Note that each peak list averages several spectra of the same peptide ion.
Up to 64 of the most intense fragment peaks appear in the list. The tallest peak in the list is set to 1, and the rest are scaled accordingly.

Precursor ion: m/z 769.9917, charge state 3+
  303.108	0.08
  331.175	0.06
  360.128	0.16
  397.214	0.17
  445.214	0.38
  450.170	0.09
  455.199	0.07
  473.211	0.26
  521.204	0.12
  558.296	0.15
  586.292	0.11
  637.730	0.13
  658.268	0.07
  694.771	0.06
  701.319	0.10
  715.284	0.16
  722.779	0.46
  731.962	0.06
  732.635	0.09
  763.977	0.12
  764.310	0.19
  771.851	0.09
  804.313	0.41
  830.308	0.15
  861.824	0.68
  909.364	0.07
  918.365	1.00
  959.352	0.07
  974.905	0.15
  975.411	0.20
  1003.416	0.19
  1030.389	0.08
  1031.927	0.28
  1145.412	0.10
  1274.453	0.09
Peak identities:
mz,ion
303.108,b4
360.128,b5
445.214,a6
450.170,y3
455.199,b6-H2O
473.211,b6
521.204,y4
558.296,a7
586.292,b7
637.730,y11^2
658.268,y5
701.319,b8
715.284,y6
722.779,y13^2
731.962,y20^3
763.977,parent-H2O^3
764.310,parent-NH3^3
804.313,y14^2
830.308,y7
861.824,y15^2
909.364,y16-H2O^2
918.365,y16^2
959.352,y8
974.905,y17^2
975.411,y17^2 13C
1003.416,y18^2
1030.389,y9
1031.927,y19^2
1145.412,y10
1274.453,y11
Matches: {"GGMGGILDYGIEDAEDGHAC(cam)DR": "99%"}
Elemental formula: C93H142N28O37S2; Calculated monoisotopic mass: 2306.9532 Da; Share of listed intensity explained: 93%; Backbone bonds with an ion: 17 of 21; Residues the ladder does not order: G10-I11, C20-R22

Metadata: Organism of origin: Zea mays. Ion dissociation was performed by CID.